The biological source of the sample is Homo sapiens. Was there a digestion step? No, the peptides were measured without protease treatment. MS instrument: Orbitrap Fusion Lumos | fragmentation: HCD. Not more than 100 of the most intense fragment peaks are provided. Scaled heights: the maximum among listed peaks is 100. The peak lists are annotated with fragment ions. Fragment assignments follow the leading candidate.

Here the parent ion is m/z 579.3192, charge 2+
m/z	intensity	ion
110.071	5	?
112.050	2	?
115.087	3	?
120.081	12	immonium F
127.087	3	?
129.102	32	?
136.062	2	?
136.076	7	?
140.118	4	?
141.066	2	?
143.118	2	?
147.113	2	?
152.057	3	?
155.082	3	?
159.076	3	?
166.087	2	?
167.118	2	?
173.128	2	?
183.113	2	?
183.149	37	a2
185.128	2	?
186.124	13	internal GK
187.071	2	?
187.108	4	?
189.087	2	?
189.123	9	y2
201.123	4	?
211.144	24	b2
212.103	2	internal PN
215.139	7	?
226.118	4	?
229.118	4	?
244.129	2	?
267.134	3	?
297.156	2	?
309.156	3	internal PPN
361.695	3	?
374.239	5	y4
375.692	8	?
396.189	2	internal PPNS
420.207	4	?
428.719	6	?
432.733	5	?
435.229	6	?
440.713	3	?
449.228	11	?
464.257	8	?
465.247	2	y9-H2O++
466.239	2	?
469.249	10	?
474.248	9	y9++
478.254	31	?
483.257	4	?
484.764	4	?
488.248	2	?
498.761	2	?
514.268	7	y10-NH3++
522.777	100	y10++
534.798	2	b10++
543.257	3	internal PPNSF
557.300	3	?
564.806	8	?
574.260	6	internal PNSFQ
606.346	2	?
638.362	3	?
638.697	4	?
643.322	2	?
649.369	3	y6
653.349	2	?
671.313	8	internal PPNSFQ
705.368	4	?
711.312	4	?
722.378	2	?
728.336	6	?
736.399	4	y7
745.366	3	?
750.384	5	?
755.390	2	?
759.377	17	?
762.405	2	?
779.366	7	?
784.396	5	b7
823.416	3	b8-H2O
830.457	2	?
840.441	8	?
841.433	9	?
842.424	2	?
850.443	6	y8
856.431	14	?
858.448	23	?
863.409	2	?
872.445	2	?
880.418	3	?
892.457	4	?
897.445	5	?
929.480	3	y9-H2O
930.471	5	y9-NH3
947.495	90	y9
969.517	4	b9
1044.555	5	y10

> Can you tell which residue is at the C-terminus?
Alanine, symbol A.

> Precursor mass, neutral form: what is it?
From (m/z − 1.00728) × 2 we get 1156.624 Da.

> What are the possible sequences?
LPPNSFQGKVA
Posterior probability: 99%

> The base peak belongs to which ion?
What appears at m/z 522.777 is y10++, namely the last 10 residues (PPNSFQGKVA), charge 2+.

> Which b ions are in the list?
b2, b7, b9 and b10.

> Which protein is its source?
2,4-dienoyl-CoA reductase [(3E)-enoyl-CoA-producing], mitochondrial (DECR1, Q16698), residues 52 to 62.

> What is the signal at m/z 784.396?
Assignment for m/z 784.396: b7, i.e. the first 7 residues (LPPNSFQ), charge 1+.